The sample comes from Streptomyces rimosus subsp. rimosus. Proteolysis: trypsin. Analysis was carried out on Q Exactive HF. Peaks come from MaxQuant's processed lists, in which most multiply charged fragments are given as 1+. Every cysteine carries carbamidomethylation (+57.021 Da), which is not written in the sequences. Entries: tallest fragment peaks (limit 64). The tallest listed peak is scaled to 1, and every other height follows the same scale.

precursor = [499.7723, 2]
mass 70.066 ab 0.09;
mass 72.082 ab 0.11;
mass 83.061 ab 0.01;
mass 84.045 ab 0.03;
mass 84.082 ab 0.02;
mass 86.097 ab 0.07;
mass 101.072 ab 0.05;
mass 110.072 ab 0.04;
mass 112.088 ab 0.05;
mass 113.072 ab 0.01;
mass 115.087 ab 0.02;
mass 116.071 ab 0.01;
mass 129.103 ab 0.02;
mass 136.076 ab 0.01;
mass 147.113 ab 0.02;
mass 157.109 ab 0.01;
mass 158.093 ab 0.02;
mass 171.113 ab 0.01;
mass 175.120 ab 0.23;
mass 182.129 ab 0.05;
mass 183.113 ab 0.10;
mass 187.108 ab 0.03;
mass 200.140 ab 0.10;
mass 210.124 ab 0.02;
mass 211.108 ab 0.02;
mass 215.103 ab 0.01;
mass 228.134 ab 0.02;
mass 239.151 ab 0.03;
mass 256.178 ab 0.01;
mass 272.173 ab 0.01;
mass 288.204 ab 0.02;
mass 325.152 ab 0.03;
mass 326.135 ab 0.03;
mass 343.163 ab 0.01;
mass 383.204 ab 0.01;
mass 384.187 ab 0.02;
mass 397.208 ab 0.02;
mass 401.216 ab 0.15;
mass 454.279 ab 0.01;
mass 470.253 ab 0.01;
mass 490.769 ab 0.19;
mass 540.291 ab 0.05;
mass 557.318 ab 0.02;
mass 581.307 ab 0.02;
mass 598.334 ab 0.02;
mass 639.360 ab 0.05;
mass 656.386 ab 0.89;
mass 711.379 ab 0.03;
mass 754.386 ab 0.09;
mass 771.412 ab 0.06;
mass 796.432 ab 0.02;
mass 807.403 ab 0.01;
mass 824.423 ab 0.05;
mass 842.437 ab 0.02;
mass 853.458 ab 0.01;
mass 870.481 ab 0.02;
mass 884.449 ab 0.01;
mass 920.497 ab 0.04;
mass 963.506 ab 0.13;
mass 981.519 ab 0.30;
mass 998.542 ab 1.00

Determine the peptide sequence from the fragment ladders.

The precursor has m/z 499.7723 and charge 2+, which gives a neutral mass of 997.530 Da.

y ladder from the C-terminus, baseline water + proton = 19.018:
y1 175.120: +156.102 = R
y3 401.216: +226.096 = tentatively E + P, order unknown
y4 557.318: +156.102 = R
y5 656.386: +99.068 = V
y6 771.412: +115.026 = D
y7 870.481: +99.069 = V
Difference between MH+ and the last y ion: 128.06 = Q

Series: b; read from: N-terminus; start: a proton (1.007):
b2 228.134: +227.127 = tentatively A + R, or L/I + N, or Q + V, order unknown
b3 343.163: +115.029 = D
b5 598.334: +255.171 = tentatively R + V, order unknown
b7 824.423: +226.089 = tentatively E + P, order unknown
How far from the last b ion to MH+ minus water? 156.10 = R

Partial sequence: QVDVR[226.089 Da]R.

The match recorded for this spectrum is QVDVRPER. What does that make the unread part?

PE weighs 226.095, for the gap of 226.089.
Total: 997.530 Da calculated, 997.530 Da from the precursor.

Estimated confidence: very strong
Ions assigned: 998.542 -> prec | 656.386 -> y5 | 175.120 -> y1 | 490.769 -> prec-H2O^2 | 401.216 -> y3 | 72.082 -> imm V | 200.140 -> a2 | 754.386 -> y6-NH3 | 70.066 -> imm P | 771.412 -> y6 | 112.088 -> imm R-NH3 | 639.360 -> y5-NH3 | 540.291 -> y4-NH3 | 824.423 -> b7 | 101.072 -> a1 | 325.152 -> b3-H2O | 187.108 -> int(VD-CO) | 84.045 -> imm E-H2O | 326.135 -> b3-NH3 | 211.108 -> b2-NH3 | 796.432 -> a7 | 210.124 -> b2-H2O | 557.318 -> y4 | 384.187 -> y3-NH3 | 870.481 -> y7 | 228.134 -> b2 | 581.307 -> b5-NH3 | 158.093 -> y1-NH3 | 598.334 -> b5 | 256.178 -> int(VR) | 343.163 -> b3 | 807.403 -> b7-NH3 | 853.458 -> y7-NH3 | 215.103 -> int(VD) | 383.204 -> y3-H2O | 157.109 -> y1-H2O